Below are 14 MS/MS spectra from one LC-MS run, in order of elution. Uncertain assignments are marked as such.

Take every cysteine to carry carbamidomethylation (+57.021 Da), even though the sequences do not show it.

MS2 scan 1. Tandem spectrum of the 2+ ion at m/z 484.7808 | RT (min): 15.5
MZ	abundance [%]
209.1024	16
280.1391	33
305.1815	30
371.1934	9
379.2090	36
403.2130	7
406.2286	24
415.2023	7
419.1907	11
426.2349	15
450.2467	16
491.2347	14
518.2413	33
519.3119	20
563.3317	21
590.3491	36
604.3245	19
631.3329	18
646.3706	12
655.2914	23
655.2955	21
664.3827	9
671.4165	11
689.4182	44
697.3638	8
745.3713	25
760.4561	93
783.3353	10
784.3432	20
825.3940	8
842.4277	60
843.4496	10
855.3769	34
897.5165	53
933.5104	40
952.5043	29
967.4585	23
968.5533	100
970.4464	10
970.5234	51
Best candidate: AHAVAITTGK
Chance of being right: 99%
Alternative assignments: none
Calculated monoisotopic mass: 967.5451 Da; Organism: Caulobacter vibrioides; Measured neutral mass: 967.547 Da
Fragment annotation:
- 305.1815: y3
- 406.2286: y4
- 519.3119: y5
- 590.3491: y6
- 689.4182: y7
- 760.4561: y8
- 897.5165: y9
- 209.1024: b2
- 280.1391: b3
- 379.2090: b4
- 450.2467: b5
- 563.3317: b6
- 664.3827: b7
- 671.4165: y7-H2O
- 646.3706: b7-H2O
- 968.5533: precursor

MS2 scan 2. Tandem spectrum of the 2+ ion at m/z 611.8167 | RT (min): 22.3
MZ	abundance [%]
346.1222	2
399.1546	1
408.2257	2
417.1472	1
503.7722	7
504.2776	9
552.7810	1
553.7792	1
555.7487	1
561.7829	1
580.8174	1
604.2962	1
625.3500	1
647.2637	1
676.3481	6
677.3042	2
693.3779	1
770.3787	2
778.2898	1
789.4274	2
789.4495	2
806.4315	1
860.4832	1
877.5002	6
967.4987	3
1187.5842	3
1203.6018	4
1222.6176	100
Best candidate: TDEALTFNRR
Chance of being right: 90%
Alternative assignments: none
Calculated monoisotopic mass: 1221.6102 Da; Organism: Caulobacter vibrioides; Measured neutral mass: 1221.619 Da
Fragment annotation:
- 693.3779: y5
- 877.5002: y7
- 503.7722: y8²⁺
- 346.1222: b3
- 676.3481: y5-NH3
- 789.4274: y6-NH3
- 860.4832: y7-NH3
- 552.7810: y9-NH3²⁺
- 399.1546: b4-H2O
- 1222.6176: precursor
- 504.2776: y8²⁺+i

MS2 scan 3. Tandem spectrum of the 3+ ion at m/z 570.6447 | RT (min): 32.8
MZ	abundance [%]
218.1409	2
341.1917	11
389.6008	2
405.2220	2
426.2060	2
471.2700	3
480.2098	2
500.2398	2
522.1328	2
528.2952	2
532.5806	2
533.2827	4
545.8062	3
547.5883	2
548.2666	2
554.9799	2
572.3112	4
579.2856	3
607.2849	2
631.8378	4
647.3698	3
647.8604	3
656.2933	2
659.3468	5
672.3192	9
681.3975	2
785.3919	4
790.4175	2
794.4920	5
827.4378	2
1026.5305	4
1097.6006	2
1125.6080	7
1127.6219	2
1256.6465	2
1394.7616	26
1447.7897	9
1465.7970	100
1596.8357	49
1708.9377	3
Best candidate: LMATMRPDLIQVHGK
Chance of being right: 99%
Alternative assignments: none
Calculated monoisotopic mass: 1708.9117 Da; Organism: Caulobacter vibrioides; Measured neutral mass: 1708.912 Da
Fragment annotation:
- 341.1917: y3
- 681.3975: y6
- 794.4920: y7
- 647.3698: y11²⁺
- 1394.7616: y12
- 1465.7970: y13
- 1596.8357: y14
- 548.2666: b5
- 1447.7897: y13-H2O
- 790.4175: y14-NH3²⁺

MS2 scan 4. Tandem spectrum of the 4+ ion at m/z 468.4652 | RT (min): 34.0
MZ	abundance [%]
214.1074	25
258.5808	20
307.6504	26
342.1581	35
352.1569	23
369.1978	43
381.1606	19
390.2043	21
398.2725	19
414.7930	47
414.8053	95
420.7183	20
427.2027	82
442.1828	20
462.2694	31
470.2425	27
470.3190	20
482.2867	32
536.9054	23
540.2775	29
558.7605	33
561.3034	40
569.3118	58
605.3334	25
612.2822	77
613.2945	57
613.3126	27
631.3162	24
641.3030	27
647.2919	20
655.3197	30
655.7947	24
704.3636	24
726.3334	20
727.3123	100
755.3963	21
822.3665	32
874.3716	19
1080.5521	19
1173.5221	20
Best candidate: AGVDAFHGLEFDGGAHDR
Chance of being right: 90%
Alternative assignments: none
Calculated monoisotopic mass: 1869.8394 Da; Organism: Caulobacter vibrioides; Measured neutral mass: 1869.832 Da
Fragment annotation:
- 427.2027: y3
- 214.1074: y3²⁺
- 612.2822: y6
- 727.3123: y7
- 874.3716: y8
- 558.7605: y10²⁺
- 1173.5221: y11
- 655.7947: y12²⁺
- 822.3665: y15²⁺
- 647.2919: y12-NH3²⁺

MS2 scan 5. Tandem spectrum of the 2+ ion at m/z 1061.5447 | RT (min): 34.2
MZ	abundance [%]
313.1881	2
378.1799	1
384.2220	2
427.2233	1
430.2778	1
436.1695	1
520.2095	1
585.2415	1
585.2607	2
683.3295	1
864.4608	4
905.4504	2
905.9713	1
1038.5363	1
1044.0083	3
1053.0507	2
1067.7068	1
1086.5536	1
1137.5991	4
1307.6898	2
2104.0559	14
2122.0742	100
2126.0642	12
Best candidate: QALACGVDGIVSSPHEAALAR
Chance of being right: 60%
Alternative assignments: QAIACGVDGIVSSPHEAALAR - 30%
The I/L forms fit the peaks equally well.
Measured neutral mass: 2121.075 Da
Fragment annotation, assuming the first:
- 430.2778: y4
- 864.4608: y8
- 1038.5363: y10
- 1137.5991: y11
- 1307.6898: y13
- 905.4504: y18²⁺
- 313.1881: b3
- 384.2220: b4
- 683.3295: b7-NH3
- 2122.0742: precursor

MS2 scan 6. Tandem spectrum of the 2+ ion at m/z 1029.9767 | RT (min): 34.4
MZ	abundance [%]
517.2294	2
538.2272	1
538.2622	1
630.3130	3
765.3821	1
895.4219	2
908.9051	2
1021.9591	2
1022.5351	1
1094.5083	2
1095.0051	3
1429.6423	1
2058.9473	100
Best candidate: GGQHHICFEVENIYEAR
Chance of being right: 90%
Alternative assignments: none
Calculated monoisotopic mass: 2057.9378 Da; Organism: Caulobacter vibrioides; Measured neutral mass: 2057.939 Da
Fragment annotation:
- 538.2622: y4
- 765.3821: y6
- 1429.6423: y11
- 517.2294: b5
- 630.3130: b6
- 2058.9473: precursor

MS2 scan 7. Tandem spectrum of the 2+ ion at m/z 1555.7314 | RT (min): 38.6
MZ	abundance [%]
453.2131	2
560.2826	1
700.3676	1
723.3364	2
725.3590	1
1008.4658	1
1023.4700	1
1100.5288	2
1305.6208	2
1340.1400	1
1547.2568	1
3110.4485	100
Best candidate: AFVDAPVSGGQAGAESGQLTIMAGGDQAAYDR
Chance of being right: 60%
Alternative assignments: none
Measured neutral mass: 3109.448 Da
Fragment annotation:
- 453.2131: y3
- 723.3364: y6
- 700.3676: b7
- 1100.5288: b12
- 3110.4485: precursor

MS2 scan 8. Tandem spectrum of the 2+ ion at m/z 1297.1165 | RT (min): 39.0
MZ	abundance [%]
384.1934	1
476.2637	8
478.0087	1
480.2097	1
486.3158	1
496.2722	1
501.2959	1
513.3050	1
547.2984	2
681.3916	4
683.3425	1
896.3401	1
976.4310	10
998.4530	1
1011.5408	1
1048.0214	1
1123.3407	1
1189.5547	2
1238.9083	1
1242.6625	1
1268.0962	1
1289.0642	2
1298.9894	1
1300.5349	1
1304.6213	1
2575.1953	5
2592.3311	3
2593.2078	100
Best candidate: QSIALSVMTGGSNASGGVPDGCAPGFR
Chance of being right: 60%
Alternative assignments: none
Measured neutral mass: 2592.218 Da
Fragment annotation:
- 476.2637: y4
- 547.2984: y5
- 976.4310: y9
- 1189.5547: y12
- 513.3050: b5
- 496.2722: b5-NH3
- 681.3916: b7-H2O
- 2593.2078: precursor

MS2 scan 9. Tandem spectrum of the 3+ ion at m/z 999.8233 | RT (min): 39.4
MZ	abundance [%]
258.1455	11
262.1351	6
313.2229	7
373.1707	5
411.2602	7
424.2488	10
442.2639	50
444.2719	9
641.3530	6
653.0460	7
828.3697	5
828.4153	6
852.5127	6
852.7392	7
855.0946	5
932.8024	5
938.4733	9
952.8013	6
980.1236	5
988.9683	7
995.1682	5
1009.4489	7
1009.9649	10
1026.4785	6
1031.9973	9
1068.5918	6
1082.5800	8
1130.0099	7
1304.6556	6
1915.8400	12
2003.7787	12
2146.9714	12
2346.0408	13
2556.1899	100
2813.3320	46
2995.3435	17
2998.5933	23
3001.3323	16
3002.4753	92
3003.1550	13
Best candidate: IAKEPISLETPIGDEEDSHLGDFIEDK
Chance of being right: 90%
Alternative assignments: none
Calculated monoisotopic mass: 2996.4502 Da; Organism: Caulobacter vibrioides; Measured neutral mass: 2996.448 Da
Fragment annotation:
- 262.1351: y2
- 1915.8400: y17
- 1130.0099: y20²⁺
- 2346.0408: y21
- 2556.1899: y23
- 2813.3320: y25
- 313.2229: b3
- 442.2639: b4
- 852.5127: b8
- 373.1707: y3-H2O
- 424.2488: b4-H2O
- 411.2602: internal PISL

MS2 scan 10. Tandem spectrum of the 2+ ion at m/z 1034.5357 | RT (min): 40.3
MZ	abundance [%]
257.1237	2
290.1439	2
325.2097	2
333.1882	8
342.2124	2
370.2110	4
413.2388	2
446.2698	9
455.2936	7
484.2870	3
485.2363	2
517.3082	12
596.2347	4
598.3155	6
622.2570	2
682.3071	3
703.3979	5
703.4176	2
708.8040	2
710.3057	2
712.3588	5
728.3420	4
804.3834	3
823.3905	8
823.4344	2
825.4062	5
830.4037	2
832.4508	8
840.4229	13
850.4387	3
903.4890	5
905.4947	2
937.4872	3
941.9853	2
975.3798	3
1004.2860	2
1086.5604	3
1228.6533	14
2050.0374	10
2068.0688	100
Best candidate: GGAALLDNQPDLAESVALASR
Chance of being right: 99%
Alternative assignments: none
Calculated monoisotopic mass: 2067.0596 Da; Organism: Caulobacter vibrioides; Measured neutral mass: 2067.057 Da
Fragment annotation:
- 333.1882: y3
- 446.2698: y4
- 517.3082: y5
- 703.4176: y7
- 832.4508: y8
- 903.4890: y9
- 1228.6533: y12
- 941.9853: y18²⁺
- 257.1237: b4
- 370.2110: b5
- 598.3155: b7
- 712.3588: b8
- 840.4229: b9
- 937.4872: b10
- 823.3905: b9-NH3
- 342.2124: a5
- 2068.0688: precursor
- 413.2388: internal ALLD

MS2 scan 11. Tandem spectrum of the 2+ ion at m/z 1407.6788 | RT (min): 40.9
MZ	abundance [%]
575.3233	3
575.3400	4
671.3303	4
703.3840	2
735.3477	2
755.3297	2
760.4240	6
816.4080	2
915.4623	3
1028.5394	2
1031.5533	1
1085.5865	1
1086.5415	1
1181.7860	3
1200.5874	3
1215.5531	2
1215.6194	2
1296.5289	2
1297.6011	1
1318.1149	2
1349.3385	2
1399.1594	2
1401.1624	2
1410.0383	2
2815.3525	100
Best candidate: GVSDAQLMIIGEGPGADEDAQGQPFVGR
Chance of being right: 90%
Alternative assignments: none
Calculated monoisotopic mass: 2813.3290 Da; Organism: Caulobacter vibrioides; Measured neutral mass: 2813.343 Da
Fragment annotation:
- 575.3233: y5
- 703.3840: y6
- 760.4240: y7
- 671.3303: b7
- 915.4623: b9
- 1028.5394: b10
- 1085.5865: b11
- 1399.1594: precursor-NH3²⁺

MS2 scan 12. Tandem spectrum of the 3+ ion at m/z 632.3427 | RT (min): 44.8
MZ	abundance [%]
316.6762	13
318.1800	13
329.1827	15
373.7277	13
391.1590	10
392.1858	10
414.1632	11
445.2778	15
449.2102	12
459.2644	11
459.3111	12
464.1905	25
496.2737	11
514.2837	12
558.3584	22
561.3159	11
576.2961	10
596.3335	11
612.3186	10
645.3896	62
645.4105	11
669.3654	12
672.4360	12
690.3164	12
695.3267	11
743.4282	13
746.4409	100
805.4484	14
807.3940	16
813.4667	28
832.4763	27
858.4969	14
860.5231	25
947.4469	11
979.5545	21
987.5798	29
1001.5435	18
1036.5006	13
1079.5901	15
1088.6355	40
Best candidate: SASADYLVTGAITSLAVGAK
Chance of being right: 90%
Alternative assignments: none
Calculated monoisotopic mass: 1894.0048 Da; Organism: Caulobacter vibrioides; Measured neutral mass: 1894.006 Da
Fragment annotation:
- 445.2778: y5
- 558.3584: y6
- 645.3896: y7
- 746.4409: y8
- 373.7277: y8²⁺
- 987.5798: y11
- 1088.6355: y12
- 807.3940: b8
- 1036.5006: b11
- 414.1632: b5-H2O
- 690.3164: b7-H2O
- 947.4469: b10-H2O
- 329.1827: internal VTGA
- 392.1858: internal DYL

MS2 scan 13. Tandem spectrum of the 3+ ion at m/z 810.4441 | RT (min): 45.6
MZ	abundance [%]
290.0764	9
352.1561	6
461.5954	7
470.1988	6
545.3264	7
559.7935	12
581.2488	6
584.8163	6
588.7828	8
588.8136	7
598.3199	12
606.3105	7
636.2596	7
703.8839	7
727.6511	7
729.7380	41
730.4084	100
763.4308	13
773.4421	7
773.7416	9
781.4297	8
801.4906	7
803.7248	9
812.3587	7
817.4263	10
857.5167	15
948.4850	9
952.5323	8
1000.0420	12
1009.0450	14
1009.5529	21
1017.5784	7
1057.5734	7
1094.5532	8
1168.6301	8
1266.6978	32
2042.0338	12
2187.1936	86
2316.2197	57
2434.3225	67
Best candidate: LEPGEWVLVHGAAGGVGLAAVDLAK
Chance of being right: 90%
Alternative assignments: none
Calculated monoisotopic mass: 2428.3114 Da; Organism: Caulobacter vibrioides; Measured neutral mass: 2428.310 Da
Fragment annotation:
- 545.3264: y5
- 857.5167: y9
- 703.8839: y16²⁺
- 952.5323: y20²⁺
- 2187.1936: y23
- 2316.2197: y24
- 470.1988: internal PGEW

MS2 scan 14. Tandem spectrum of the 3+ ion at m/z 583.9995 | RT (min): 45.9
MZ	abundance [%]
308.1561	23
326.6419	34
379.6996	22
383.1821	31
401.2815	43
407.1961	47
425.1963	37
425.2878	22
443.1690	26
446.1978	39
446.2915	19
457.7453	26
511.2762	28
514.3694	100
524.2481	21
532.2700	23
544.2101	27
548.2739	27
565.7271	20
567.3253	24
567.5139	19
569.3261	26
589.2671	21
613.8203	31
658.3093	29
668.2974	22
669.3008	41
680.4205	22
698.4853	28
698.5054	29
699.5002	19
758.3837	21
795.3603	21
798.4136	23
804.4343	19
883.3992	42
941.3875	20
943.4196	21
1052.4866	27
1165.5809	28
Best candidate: GDSDAHIVSGLIAILLR
Chance of being right: 90%
Alternative assignments: none
Calculated monoisotopic mass: 1748.9785 Da; Organism: Caulobacter vibrioides; Measured neutral mass: 1748.977 Da
Fragment annotation:
- 401.2815: y3
- 514.3694: y4
- 698.4853: y6
- 795.3603: b8
- 1052.4866: b11
- 1165.5809: b12

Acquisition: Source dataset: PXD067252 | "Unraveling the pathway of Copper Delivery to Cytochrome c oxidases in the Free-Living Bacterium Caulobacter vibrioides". Sample: Caulobacter vibrioides NA1000. Sample conditions: strain: NA1000; material: whole cells. The proteins underwent trypsin digestion. The instrument used was timsTOF Pro.